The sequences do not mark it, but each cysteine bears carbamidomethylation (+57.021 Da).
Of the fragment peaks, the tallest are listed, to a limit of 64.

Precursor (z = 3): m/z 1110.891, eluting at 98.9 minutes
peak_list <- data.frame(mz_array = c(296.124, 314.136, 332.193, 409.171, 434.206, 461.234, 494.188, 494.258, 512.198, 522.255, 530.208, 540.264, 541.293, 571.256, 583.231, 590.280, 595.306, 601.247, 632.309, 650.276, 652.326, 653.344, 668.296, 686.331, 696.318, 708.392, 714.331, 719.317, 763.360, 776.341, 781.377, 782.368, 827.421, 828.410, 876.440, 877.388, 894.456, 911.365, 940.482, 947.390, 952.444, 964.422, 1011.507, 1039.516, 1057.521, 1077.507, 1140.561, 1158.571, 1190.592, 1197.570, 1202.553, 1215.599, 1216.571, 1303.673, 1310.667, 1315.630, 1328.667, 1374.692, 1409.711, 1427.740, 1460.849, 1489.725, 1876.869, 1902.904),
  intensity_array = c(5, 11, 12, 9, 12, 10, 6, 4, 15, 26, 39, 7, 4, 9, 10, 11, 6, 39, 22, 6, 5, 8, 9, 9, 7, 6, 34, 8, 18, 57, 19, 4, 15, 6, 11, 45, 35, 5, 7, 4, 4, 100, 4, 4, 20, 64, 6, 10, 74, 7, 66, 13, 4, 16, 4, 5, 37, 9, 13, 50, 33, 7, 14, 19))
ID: EGPPASEIIYTGLVPDTTDAIILSTGEEENAK - 99%
Elemental formula: C145H232N34O55; Theoretical neutral mass: 3329.6402 Da; Intensity explained: 68%; Cleavages seen: 20 of 31; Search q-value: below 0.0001; Species: Sordaria macrospora; Measured neutral mass: 3329.651 Da; Stretches of unproven order: E1-E7, P15-T18, N30-K32
Peak assignments: 332.193 y3 +NAK, 461.234 y4 +E, 590.280 y5 +E, 719.317 y6 +E, 776.341 y7 +G, 877.388 y8 +T, 964.422 y9 +S, 1077.507 y10 +L, 1190.592 y11 +I, 1303.673 y12 +I, 1374.692 y13 +A, 1489.725 y14 +D, 668.296 b7, 781.377 b8 +I, 894.456 b9 +I, 1057.521 b10 +Y, 1158.571 b11 +T, 1215.599 b12 +G, 1328.667 b13 +L, 1427.740 b14 +V, 947.390 y9-NH3, 434.206 b5-H2O, 650.276 b7-H2O, 763.360 b8-H2O, 876.440 b9-H2O, 1039.516 b10-H2O, 1140.561 b11-H2O, 1197.570 b12-H2O, 1310.667 b13-H2O, 1409.711 b14-H2O, 296.124 internal PDT-H2O, 314.136 internal PDT, 530.208 internal PDTTD, 595.306 internal PPASEI, 601.247 internal PDTTDA

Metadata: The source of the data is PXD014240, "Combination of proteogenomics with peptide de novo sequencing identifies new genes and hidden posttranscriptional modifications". Source organism: Sordaria macrospora. Recorded for this sample: strain: R19027 (wild type); genotype: wild type; genome: PRJNA391581; material: mycelium; time: 7 days; medium: BMM liquid medium; method: trypsin digestion, pH 8. The enzyme used for digestion was trypsin.